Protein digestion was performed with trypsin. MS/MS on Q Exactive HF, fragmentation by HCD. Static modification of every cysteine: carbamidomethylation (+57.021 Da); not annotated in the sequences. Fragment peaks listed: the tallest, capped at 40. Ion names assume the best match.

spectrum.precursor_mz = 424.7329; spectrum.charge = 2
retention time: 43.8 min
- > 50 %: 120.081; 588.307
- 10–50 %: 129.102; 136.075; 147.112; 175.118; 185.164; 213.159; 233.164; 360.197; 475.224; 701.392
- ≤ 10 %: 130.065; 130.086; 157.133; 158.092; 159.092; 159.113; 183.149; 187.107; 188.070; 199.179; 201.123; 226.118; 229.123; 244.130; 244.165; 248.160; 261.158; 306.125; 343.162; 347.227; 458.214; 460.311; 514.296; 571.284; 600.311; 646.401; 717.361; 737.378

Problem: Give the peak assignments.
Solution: 120.081 = imm(F) | 158.092 = y1-NH3 | 175.118 = y1 | 233.164 = a2 | 261.158 = b2 | 343.162 = int. LDN | 360.197 = y3 | 475.224 = y4 | 571.284 = y5-NH3 | 588.307 = y5 | 701.392 = y6

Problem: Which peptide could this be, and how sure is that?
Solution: FLLDNAR (0.99)

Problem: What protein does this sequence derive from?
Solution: Autophagy-related protein 16-1 (Atg16l1, Q8C0J2), residues 416 to 422.